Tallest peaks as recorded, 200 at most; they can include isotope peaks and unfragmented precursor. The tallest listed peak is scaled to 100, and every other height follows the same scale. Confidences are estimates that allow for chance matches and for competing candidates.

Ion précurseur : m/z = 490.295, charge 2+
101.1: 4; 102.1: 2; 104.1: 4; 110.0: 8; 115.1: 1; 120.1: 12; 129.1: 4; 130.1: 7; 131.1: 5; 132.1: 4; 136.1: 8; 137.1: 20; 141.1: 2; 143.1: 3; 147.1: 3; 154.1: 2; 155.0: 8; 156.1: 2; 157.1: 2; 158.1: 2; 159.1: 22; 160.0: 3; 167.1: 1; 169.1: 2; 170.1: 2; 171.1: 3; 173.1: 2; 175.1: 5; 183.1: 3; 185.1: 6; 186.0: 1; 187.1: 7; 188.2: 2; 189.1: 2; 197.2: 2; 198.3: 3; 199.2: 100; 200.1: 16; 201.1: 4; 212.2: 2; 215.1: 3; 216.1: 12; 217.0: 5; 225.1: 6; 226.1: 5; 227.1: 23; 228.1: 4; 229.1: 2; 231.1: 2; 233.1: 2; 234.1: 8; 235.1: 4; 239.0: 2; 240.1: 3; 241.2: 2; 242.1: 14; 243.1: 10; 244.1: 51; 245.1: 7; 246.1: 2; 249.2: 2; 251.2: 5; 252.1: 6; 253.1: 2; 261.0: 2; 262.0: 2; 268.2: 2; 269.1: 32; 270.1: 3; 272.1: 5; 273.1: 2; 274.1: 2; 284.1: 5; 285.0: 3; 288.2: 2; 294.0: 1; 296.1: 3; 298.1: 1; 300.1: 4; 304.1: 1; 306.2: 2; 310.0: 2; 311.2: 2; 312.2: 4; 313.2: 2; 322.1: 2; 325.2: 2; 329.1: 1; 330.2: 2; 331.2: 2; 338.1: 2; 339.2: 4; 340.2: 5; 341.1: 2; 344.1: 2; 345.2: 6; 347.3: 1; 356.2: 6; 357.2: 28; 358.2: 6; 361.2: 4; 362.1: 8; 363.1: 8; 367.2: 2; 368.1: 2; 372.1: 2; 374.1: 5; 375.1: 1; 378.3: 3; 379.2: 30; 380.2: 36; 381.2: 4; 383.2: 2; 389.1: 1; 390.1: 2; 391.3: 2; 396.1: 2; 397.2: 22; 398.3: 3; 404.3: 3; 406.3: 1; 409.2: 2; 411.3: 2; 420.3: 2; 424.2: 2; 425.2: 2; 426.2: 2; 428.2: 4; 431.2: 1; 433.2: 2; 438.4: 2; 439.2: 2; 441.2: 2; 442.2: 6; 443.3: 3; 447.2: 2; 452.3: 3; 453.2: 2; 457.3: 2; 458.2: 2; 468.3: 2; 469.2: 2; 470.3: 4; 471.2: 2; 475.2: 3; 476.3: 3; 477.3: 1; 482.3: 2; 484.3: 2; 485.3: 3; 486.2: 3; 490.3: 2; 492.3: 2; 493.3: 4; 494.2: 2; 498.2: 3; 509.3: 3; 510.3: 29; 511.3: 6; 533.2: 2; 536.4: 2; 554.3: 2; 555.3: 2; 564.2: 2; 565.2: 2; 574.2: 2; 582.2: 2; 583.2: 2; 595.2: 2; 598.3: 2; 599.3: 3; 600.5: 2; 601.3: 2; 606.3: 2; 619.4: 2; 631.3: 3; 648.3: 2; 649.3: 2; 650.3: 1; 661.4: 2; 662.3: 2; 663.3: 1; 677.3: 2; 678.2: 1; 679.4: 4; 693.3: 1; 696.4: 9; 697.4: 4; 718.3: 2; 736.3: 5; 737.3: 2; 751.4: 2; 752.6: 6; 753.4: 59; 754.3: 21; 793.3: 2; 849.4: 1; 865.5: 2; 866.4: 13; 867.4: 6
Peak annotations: {"155.0": "y1 +K[Label:13C(6)15N(2)]", "269.1": "y2 +N", "397.2": "y3 +Q", "510.3": "y4 +I", "696.4": "y5 +W", "753.4": "y6 +G", "866.4": "y7 +L", "227.1": "b2 +LL", "284.1": "b3 +G", "470.3": "b4 +W", "137.1": "y1-H2O", "251.2": "y2-H2O", "252.1": "y2-NH3", "379.2": "y3-H2O", "380.2": "y3-NH3", "493.3": "y4-NH3", "679.4": "y5-NH3", "452.3": "b4-H2O", "199.2": "a2", "159.1": "immonium W", "381.2": "y3-NH3+i", "398.3": "y3+i", "494.2": "y4-NH3+i", "511.3": "y4+i", "697.4": "y5+i", "754.3": "y6+i", "867.4": "y7+i"}
Peptide: LLGWIQNK[Label:13C(6)15N(2)]
Reliability: confident, 99%
Modified residues: a heavy SILAC label on K8 | Theoretical neutral mass: 978.5742 Da | Observed mass: 978.575 Da

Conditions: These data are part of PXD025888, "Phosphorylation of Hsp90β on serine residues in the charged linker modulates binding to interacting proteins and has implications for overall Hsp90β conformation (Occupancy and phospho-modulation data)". The sample was sourced from Homo sapiens. The mass spectrometer used for acquisition was Orbitrap Fusion. Fragment masses are of low resolution, good to about 0.5 m/z.